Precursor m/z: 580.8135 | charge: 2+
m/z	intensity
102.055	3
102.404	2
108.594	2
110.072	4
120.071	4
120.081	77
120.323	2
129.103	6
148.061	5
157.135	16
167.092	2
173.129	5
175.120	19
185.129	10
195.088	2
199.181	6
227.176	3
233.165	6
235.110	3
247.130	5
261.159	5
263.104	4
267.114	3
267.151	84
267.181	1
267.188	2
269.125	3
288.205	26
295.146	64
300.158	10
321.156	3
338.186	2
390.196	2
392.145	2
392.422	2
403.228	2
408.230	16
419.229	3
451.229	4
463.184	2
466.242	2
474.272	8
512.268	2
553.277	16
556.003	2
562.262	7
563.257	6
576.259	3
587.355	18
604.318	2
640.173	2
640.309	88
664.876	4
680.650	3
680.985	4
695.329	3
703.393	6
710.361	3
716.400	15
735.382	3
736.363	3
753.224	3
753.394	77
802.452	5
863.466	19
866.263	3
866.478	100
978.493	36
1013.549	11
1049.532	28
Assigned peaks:
- F immonium, 120.081
- y(1), 175.120
- internal LL-CO, 199.181
- internal LL, 227.176
- a(2), 267.151
- b(2), 295.146
- y(2)-NH3, 321.156
- y(2), 338.186
- b(3), 408.230
- y(3), 466.242
- y(4), 553.277
- y(5), 640.309
- y(6)-H2O, 735.382
- y(6)-NH3, 736.363
- y(6), 753.394
- y(7), 866.478
- y(8), 1013.549
Ranked matches:
* FFLLSSQYR, firm, 99%
Modifications: none
Precursor mass error: +8.5 ppm
Share of listed intensity explained: 64%
Bonds covered: 8 of 8
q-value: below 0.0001
Precursor neutral mass: 1159.612 Da
Residues whose order the peaks leave open: none

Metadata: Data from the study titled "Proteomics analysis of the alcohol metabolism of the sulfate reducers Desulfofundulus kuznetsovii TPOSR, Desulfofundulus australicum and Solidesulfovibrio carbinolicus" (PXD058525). Conditions of this sample: material: cells; genotype: wild type; treatment: electron donor: ethanol; dose: 20 mM; medium: sulfate basal medium with cobalt and vitamin B12; time: mid-exponential phase. Protease used: trypsin. MS/MS on Orbitrap Exploris 480, fragmentation by HCD.